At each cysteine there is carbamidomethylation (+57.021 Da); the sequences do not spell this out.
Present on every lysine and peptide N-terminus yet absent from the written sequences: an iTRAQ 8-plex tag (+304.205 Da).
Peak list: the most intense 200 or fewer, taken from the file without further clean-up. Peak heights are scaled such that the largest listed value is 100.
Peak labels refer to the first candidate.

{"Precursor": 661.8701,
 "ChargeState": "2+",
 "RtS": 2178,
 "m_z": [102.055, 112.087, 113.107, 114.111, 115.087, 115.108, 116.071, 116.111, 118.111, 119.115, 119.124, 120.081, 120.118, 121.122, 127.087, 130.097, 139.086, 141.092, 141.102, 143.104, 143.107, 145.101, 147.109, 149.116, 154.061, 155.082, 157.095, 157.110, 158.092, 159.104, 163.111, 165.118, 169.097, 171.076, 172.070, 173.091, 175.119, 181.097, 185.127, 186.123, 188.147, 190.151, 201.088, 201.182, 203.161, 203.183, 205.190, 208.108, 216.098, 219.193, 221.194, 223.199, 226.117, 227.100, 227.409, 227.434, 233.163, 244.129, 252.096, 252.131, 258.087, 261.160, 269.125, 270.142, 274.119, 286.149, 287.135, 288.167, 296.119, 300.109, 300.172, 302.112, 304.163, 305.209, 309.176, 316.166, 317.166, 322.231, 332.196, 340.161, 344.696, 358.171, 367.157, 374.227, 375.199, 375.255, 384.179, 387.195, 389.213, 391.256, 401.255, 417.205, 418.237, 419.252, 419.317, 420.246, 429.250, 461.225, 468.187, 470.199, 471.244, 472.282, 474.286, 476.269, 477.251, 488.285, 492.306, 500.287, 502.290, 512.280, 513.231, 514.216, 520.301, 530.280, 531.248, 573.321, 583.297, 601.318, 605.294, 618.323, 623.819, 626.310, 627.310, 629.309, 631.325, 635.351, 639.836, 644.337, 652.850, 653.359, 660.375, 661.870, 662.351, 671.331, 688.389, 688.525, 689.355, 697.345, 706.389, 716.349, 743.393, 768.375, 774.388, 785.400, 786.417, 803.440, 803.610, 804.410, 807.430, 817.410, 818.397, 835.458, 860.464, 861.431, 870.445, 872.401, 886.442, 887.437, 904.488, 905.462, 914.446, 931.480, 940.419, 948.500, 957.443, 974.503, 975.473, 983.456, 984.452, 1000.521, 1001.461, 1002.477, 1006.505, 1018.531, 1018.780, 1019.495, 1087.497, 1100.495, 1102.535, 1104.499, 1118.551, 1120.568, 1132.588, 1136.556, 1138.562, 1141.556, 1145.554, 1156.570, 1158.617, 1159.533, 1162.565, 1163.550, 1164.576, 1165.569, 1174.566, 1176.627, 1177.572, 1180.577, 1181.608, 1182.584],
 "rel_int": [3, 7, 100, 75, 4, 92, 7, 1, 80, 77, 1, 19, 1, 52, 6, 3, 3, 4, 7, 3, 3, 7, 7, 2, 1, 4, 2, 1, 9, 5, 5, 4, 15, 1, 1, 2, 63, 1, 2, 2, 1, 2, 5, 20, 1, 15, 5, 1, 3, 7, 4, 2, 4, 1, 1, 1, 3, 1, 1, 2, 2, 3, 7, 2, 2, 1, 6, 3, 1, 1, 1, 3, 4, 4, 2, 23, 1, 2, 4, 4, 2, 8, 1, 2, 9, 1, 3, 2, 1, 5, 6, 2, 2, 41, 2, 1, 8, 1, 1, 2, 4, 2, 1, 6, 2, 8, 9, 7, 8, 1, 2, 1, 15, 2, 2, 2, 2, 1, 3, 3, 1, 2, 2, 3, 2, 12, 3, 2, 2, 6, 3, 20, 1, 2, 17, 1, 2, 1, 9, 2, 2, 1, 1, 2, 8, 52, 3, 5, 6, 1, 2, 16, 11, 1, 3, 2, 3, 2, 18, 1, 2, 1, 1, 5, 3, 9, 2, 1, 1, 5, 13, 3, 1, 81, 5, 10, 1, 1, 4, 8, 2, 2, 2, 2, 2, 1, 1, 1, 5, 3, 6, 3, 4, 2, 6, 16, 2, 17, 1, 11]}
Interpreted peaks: y1 at 175.119; y2 at 304.163; y3 at 375.199; y4 at 488.285; y5 at 635.351; y6 at 706.389; y7 at 803.440; y8 at 904.488; b1 at 419.252; b2 at 520.301; b4 at 688.389; b5 at 835.458; y1-H2O at 157.110; y1-NH3 at 158.092; y2-H2O at 286.149; y2-NH3 at 287.135; y3-NH3 at 358.171; y5-NH3 at 618.323; y5-H2O²⁺ at 309.176; y6-NH3 at 689.355; y6-H2O²⁺ at 344.696; y7-NH3 at 786.417; b2-H2O at 502.290; a1 at 391.256; a2 at 492.306; prec-NH3²⁺ at 653.359; prec²⁺ at 661.870; int(PAF) at 316.166; int(AFL) at 332.196; int(PAFL) at 429.250; int(PAFLA) at 500.287; Imm-E at 102.055; Imm-R-NH3 at 112.087; reporter at 113.107; reporter at 114.111; reporter at 115.108; reporter at 116.111; reporter at 118.111; reporter at 119.115; reporter at 120.118; reporter at 121.122; int(PAF) 13C at 317.166
Hits:
- NTPAFLAER | 99%
Elemental formula: C52[13C]7H95N16[15N]O17
Calculated monoisotopic mass: 1321.7297 Da
Explained intensity: 59%
Taxon: Capra hircus
Stretches of unproven order: none

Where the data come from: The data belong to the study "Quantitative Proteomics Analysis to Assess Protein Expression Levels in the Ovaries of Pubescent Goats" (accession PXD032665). Organism: Capra hircus. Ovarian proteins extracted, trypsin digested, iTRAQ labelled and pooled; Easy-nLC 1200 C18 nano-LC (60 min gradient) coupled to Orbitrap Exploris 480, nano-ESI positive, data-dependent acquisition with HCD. Experimental condition: strain: Anhui white goat; material: ovary; itraq mix: prepubertal and pubertal ovaries. Enzyme: trypsin.